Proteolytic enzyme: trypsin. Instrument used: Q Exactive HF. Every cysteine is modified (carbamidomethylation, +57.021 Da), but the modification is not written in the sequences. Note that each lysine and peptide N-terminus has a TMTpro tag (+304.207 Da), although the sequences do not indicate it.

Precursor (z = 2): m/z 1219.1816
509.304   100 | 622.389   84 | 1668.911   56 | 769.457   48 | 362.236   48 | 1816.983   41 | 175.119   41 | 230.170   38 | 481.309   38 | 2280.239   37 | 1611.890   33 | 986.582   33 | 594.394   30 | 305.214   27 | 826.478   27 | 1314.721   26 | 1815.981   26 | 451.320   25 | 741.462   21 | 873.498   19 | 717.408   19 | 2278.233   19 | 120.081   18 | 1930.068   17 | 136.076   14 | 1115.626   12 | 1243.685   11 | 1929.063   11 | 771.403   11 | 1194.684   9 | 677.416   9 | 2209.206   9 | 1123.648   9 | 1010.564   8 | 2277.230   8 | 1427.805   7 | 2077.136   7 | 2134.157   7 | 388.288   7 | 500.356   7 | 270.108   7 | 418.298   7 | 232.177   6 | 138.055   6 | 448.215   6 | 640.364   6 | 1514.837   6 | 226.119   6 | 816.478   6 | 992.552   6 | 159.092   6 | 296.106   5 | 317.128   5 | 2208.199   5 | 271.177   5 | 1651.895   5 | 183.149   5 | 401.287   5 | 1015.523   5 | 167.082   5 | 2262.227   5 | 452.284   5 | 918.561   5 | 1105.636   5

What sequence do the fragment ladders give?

The precursor ion (m/z 1219.1816, charge 2+) has a neutral mass of 2436.349 Da.

For the y series, read from the C-terminus and start from water plus a proton (19.018):
y1 175.119: +156.101 = R
y3 401.287: +226.168 = maybe L/I + L/I
y4 500.356: +99.069 = V
y6 717.408: +217.052 = a mass that would fit C(+57.02) + G
y7 816.478: +99.070 = V
y8 873.498: +57.020 = G
y9 986.582: +113.084 = L/I
y10 1115.626: +129.044 = E
y11 1243.685: +128.059 = Q
y12 1314.721: +71.036 = A
y13 1427.805: +113.084 = L/I
y14 1514.837: +87.032 = S
y15 1611.890: +97.053 = P
y16 1668.911: +57.021 = G
y17 1815.981: +147.070 = F
y18 1929.063: +113.082 = L/I
Spacing between the final y ion and MH+: 508.29 = a mass that would fit F + G, after taking off the terminal +304.21

b ladder (N-terminus first), start = proton (1.007):
b1 362.236: +361.229 = G with the terminal +304.21
b2 509.304: +147.068 = F
b3 622.389: +113.085 = L/I
b4 769.457: +147.068 = F
b5 826.478: +57.021 = G
b7 1010.564: +184.086 = a mass that would fit P + S
b8 1123.648: +113.084 = L/I
b9 1194.684: +71.036 = A

Putting the steps together: GFLFGPSLAQELGV<217.052>V<226.168>R. This is not a full sequence. I and L are not distinguished.

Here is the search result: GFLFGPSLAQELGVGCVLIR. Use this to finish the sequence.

The gap of 217.052 is GC[Carbamidomethyl], calculated 217.052.
The gap of 226.168 is LI, calculated 226.168.
Peptide mass: 2436.352 Da (calculated).

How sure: confident
Peaks accounted for: 509.304 b2; 622.389 b3; 1668.911 y16; 769.457 b4; 362.236 b1; 1816.983 y17+i; 175.119 y1; 481.309 a2; 1611.890 y15; 986.582 y9; 594.394 a3; 305.214 whole tag; 826.478 b5; 1314.721 y12; 1815.981 y17; 741.462 a4; 873.498 y8; 717.408 y6; 120.081 immonium F; 1930.068 y18+i; 1115.626 y10; 1243.685 y11; 1929.063 y18; 1194.684 b9; 1123.648 b8; 1010.564 b7; 1427.805 y13; 500.356 y4; 1514.837 y14; 816.478 y7; 992.552 b7-18; 317.128 VGC internal; 271.177 y2-17; 1651.895 y16-17; 401.287 y3; 1105.636 b8-18